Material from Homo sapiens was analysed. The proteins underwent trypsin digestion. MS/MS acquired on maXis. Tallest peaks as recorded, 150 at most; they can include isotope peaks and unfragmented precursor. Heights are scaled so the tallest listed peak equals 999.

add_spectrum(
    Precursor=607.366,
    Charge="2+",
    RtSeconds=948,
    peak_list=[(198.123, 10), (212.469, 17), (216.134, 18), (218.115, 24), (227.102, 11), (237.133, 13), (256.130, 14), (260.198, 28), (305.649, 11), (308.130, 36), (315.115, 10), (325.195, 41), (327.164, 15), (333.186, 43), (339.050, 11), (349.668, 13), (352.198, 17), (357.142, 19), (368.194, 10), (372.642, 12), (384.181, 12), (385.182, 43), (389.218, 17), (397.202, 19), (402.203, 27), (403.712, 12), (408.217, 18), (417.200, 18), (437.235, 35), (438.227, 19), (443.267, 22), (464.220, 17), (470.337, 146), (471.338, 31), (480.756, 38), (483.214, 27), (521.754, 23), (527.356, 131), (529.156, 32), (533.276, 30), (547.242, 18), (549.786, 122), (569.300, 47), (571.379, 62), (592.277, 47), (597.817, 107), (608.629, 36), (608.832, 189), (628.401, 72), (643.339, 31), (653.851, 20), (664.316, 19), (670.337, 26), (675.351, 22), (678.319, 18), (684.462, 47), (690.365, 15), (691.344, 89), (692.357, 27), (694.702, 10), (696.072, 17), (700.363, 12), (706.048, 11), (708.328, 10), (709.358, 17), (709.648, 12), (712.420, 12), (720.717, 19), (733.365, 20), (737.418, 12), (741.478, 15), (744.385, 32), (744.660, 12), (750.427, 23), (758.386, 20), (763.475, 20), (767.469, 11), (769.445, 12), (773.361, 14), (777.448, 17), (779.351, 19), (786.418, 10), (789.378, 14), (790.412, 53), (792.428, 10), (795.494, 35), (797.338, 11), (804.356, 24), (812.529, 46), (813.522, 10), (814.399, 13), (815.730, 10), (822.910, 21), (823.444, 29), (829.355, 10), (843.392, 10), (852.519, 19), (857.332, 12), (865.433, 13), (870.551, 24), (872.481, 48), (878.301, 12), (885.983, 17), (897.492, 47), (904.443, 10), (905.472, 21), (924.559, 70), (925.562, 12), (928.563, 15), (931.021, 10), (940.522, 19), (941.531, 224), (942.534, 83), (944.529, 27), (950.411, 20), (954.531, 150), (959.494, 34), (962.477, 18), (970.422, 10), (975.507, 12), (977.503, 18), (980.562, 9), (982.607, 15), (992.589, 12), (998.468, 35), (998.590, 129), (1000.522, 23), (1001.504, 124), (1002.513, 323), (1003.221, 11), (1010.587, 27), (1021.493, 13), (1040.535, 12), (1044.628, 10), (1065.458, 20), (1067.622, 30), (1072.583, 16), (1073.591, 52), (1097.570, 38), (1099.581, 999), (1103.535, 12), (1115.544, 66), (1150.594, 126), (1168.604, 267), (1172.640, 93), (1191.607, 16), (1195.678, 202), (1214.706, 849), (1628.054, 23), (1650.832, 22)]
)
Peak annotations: b2-H2O 198.123, b2 216.134, y2 260.198, b3 402.203, y4 470.337, y4 iso1 471.338, y5 571.379, b5 643.339, y6 684.462, b6 744.385, y7-NH3 795.494, y7 812.529, b7-H2O 823.444, b8 954.531, y8-H2O 980.562, y8 998.590, b9 1067.622
Suggested sequence: SKE(cam)QLTPLIK - 0.40